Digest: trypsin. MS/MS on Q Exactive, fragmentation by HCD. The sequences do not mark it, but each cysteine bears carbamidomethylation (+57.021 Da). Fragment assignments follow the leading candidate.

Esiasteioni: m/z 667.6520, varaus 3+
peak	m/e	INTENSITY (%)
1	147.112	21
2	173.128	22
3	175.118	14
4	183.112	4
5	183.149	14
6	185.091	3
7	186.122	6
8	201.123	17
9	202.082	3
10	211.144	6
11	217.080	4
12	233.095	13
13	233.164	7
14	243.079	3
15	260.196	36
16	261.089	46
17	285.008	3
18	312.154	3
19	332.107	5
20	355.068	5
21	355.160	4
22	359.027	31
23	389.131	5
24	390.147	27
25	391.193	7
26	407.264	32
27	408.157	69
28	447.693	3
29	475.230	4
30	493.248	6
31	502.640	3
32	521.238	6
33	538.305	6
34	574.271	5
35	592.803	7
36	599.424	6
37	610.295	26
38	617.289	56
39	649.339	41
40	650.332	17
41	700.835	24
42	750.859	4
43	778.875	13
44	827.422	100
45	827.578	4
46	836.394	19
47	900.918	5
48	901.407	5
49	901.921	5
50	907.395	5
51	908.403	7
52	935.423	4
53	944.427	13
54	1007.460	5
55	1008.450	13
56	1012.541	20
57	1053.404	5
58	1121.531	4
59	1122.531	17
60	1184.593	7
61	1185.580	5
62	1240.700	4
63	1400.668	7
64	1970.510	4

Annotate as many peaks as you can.
ion	m/z
y1 +R	175.12
y3 +SE	391.19
y5 +PE	617.29
y7 +PI	827.42
y9 +GK	1012.54
y11 +GD	1184.59
y11++	592.80
y13 +TD	1400.67
y13++	700.84
y15++ +GV	778.88
y16++ +D	836.39
y17++ +E	900.92
y18++ +S	944.43
b2 +LS	201.12
y18-H2O++	935.42
b2-H2O	183.11
b3-H2O	312.15
a2	173.13
int(SED)	332.11
int(SEDG)	389.13

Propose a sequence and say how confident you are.
LSEDGVTDGDGKPIPESER [99%]

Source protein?
Chromatin structure-remodeling complex protein RSC3 (RSC3, Q06639), residues 235 to 253.

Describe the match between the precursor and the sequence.
The calculated m/z is 667.6518, so the error is +0.4 ppm.